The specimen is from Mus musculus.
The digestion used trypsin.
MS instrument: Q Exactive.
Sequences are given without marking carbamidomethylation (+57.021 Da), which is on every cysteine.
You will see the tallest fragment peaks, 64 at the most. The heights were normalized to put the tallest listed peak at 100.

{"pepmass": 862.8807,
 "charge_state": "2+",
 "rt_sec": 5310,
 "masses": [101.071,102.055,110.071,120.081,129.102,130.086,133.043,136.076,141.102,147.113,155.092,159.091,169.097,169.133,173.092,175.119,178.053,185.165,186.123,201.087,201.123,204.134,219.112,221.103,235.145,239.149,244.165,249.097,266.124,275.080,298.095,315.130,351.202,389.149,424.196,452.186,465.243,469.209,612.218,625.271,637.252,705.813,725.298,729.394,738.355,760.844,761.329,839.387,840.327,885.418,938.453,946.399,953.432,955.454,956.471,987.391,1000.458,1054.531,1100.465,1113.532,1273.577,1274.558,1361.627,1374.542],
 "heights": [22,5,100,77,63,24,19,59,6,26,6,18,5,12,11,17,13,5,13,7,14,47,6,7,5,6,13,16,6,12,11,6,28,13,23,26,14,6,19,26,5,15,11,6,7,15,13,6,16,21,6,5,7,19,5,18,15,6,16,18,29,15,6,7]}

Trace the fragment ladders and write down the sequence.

A precursor at m/z 862.8807 with charge 2+ means a neutral mass of 1723.747 Da.

y ions, from the C-terminus, starting at water plus a proton (19.018):
y1 147.113: +128.095 = K
y2 204.134: +57.021 = G
y3 351.202: +147.068 = F
y4 465.243: +114.041 = N
y5 625.271: +160.028 = C(+57.02)
y6 738.355: +113.084 = L/I
y7 885.418: +147.063 = F
y8 1000.458: +115.040 = D
y9 1113.532: +113.074 = L/I
y10 1273.577: +160.045 = C(+57.02)
How far from the last y ion to MH+? 451.18 = a gap (residues unknown)

Here is the b series, read from the N-terminus and starting from a proton (1.007):
b? 315.130: +314.123 = a mass that would fit Q + W
b? 452.186: +137.056 = H
b? 612.218: +160.032 = C(+57.02)
b? 725.298: +113.080 = L/I
b? 840.327: +115.029 = D
b? 987.391: +147.064 = F
b? 1100.465: +113.074 = L/I
b? 1374.542: +274.077 = a mass that would fit C(+57.02) + N
Step from the last b ion to MH+ less water: 332.20 = a gap (residues unknown)

Sequence with mass gaps: [314.123 Da]HCLDFLCNFGK. Each L may be isoleucine.

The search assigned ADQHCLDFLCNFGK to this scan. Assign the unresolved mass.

- ADQ: calculated 314.123, observed 314.123
Calculated mass 1723.745 Da; observed 1723.747 Da.

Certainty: almost certain
Peak assignments: [(110.07, "imm. H"), (120.08, "imm. F"), (129.10, "y1-H2O"), (204.13, "y2"), (1273.58, "y10"), (351.20, "y3"), (452.19, "b4"), (625.27, "y5"), (147.11, "y1"), (130.09, "y1-NH3"), (101.07, "imm. Q"), (885.42, "y7"), (612.22, "b5"), (133.04, "imm. C(cam)"), (1113.53, "y9"), (987.39, "b8"), (840.33, "b7"), (1100.47, "b9"), (1000.46, "y8"), (760.84, "y12-H2O++"), (705.81, "y11++"), (465.24, "y4"), (761.33, "y12-NH3++"), (389.15, "int(CLD)"), (186.12, "y2-H2O"), (275.08, "int(CN)"), (298.10, "int(HC)"), (725.30, "b6"), (738.36, "y6"), (1374.54, "b11"), (266.12, "int(QH)"), (315.13, "b3")]